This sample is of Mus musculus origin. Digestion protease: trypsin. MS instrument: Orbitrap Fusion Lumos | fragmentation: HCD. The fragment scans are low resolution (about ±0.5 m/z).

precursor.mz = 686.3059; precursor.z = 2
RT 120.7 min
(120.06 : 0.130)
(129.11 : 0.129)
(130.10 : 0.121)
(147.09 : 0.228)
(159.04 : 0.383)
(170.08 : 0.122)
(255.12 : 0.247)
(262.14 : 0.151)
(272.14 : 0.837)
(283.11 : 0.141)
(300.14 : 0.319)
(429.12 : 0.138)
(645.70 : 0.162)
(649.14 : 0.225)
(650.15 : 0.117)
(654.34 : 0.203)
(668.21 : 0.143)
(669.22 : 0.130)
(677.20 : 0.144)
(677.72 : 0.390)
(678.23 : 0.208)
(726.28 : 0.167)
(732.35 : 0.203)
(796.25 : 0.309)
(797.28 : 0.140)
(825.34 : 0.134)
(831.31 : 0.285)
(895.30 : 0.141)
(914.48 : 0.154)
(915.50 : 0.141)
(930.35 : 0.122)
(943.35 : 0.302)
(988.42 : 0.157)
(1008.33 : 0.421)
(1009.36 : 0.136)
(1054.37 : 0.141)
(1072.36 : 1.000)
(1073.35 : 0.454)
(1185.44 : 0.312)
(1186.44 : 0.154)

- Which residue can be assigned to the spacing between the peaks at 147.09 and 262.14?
  The spacing comes out at 115.05. That corresponds to aspartate (D), residue mass 115.03.

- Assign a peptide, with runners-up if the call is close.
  {"WLEM[Oxidation]FSNWDK": "99%"}

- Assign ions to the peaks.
  120.06 imm. F | 129.11 y1-H2O | 147.09 y1 | 262.14 y2 | 272.14 a2 | 283.11 b2-NH3 | 300.14 b2 | 429.12 b3 | 649.14 y5 | 650.15 y5 isotope | 677.72 p-H2O 2+ | 678.23 p-NH3 2+ | 796.25 y6 | 797.28 y6 isotope | 943.35 y7 | 1054.37 y8-H2O | 1072.36 y8 | 1073.35 y8 isotope | 1185.44 y9 | 1186.44 y9 isotope